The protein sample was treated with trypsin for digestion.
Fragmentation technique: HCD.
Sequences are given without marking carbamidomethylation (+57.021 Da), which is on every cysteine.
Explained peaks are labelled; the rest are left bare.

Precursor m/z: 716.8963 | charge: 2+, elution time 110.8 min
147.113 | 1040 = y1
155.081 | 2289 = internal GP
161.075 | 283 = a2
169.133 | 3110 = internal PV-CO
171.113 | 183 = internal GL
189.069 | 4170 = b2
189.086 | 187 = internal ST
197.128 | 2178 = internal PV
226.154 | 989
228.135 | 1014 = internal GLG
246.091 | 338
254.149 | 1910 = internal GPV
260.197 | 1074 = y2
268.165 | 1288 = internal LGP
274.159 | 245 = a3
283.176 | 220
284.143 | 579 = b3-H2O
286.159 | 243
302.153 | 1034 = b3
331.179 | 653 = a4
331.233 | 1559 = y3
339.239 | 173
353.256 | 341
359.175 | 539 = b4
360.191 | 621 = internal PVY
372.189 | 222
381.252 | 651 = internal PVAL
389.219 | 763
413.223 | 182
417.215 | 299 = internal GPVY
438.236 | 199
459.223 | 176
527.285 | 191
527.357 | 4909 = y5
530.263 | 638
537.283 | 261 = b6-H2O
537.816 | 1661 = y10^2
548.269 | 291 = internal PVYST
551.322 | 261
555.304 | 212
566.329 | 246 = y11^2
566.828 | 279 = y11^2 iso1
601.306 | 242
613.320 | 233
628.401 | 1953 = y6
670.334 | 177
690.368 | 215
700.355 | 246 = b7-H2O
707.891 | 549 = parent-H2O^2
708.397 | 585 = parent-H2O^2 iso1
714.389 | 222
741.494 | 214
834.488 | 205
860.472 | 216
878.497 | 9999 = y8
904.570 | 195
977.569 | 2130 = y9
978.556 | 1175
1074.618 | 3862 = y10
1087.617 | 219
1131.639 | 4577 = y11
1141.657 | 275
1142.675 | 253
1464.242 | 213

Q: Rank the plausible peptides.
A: {"MGLGPVYSTPVALK": "99%"}